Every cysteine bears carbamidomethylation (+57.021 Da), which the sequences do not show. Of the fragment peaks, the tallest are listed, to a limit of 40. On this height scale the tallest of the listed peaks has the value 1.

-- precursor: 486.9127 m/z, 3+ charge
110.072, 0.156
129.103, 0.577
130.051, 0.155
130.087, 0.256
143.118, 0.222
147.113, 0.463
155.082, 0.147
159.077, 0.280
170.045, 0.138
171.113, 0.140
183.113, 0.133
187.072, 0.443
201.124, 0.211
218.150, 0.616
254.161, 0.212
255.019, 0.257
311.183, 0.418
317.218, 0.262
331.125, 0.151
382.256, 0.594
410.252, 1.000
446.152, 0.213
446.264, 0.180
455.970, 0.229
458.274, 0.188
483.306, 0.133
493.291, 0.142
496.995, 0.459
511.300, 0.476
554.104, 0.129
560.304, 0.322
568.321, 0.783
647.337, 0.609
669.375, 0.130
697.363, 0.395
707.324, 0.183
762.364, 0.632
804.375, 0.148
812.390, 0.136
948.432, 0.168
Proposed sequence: RPGVTGEN(+0.98)SNEVAK
Posterior probability: 99%
Alternatives: none in contention
PTMs: deamidation on N8 | Formula: C59H99N19O24 | Error: +3.6 ppm | Protein match: Pogo transposable element with ZNF domain (POGZ, Q7Z3K3) | Species: Homo sapiens | Observed mass: 1457.716 Da | Residues whose order the peaks leave open: R1-P2
Fragment matches:
- 129.103: y1-H2O
- 130.087: y1-NH3
- 143.118: int VA-CO
- 147.113: y1
- 155.082: int PG
- 159.077: int TG
- 171.113: int VA
- 187.072: int GE
- 201.124: y2-NH3
- 218.150: y2
- 254.161: b2
- 311.183: b3
- 317.218: y3
- 331.125: int SNE
- 382.256: a4
- 410.252: b4
- 446.152: int EN(+0.98)SN
- 446.264: y4
- 483.306: a5
- 493.291: b5-H2O
- 511.300: b5
- 560.304: y5
- 568.321: b6
- 647.337: y6
- 697.363: b7
- 762.364: y7
- 812.390: b8
- 948.432: y9

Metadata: Species: Homo sapiens. Experimental condition: strain: HEK293T; material: cells; method: Q Exactive, data-dependent MS/MS. The peptides come from proteins digested with trypsin. The data were collected using HCD fragmentation.